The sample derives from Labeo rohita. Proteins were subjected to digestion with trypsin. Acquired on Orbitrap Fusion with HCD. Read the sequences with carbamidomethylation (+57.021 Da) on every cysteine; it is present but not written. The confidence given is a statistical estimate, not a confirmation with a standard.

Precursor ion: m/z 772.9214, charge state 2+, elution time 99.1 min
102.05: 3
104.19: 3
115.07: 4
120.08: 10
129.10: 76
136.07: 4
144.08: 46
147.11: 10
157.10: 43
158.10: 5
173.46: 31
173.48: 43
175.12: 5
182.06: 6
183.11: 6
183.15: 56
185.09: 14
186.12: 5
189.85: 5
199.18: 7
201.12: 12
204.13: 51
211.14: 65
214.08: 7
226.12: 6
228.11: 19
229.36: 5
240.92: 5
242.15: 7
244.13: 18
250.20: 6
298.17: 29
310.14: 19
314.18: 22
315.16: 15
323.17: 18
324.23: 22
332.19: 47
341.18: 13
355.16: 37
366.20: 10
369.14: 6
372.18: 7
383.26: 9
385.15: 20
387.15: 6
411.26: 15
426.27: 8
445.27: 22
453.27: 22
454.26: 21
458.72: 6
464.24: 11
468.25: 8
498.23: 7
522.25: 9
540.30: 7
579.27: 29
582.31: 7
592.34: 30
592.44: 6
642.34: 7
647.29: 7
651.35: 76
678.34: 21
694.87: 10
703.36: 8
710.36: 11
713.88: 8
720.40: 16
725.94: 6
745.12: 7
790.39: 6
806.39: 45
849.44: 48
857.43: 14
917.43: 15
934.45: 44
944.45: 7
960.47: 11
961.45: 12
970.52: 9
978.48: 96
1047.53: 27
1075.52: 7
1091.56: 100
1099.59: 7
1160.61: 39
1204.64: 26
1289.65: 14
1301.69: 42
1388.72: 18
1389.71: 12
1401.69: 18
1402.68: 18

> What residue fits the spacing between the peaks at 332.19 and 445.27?
gap=113.08; residue=leucine or isoleucine (L/I); residue mass=113.08

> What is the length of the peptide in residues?
Its length is 13 residues.

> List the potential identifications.
1. [+43.0058]-ISPLLEEQFLQGK: 90%

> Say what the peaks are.
147.11 -> y1; 204.13 -> y2; 332.19 -> y3; 445.27 -> y4; 592.34 -> y5; 720.40 -> y6; 849.44 -> y7; 978.48 -> y8; 1091.56 -> y9; 1204.64 -> y10; 1301.69 -> y11; 651.35 -> y11^2+; 1388.72 -> y12; 694.87 -> y12^2+; 157.10 -> b1; 244.13 -> b2; 341.18 -> b3; 454.26 -> b4; 186.12 -> y2-H2O; 314.18 -> y3-H2O; 315.16 -> y3-NH3; 703.36 -> y6-NH3; 960.47 -> y8-H2O; 961.45 -> y8-NH3; 642.34 -> y11-H2O^2+; 226.12 -> b2-H2O; 323.17 -> b3-H2O; 129.10 -> a1; 183.15 -> int. PL-CO; 185.09 -> int. SP; 211.14 -> int. PL; 242.15 -> int. LQ; 298.17 -> int. SPL; 324.23 -> int. PLL; 411.26 -> int. SPLL; 453.27 -> int. PLLE; 582.31 -> int. PLLEE; 710.36 -> int. PLLEEQ; 102.05 -> imm(E); 120.08 -> imm(F)

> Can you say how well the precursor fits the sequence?
Theoretical m/z 772.9196; mass error +2.4 ppm.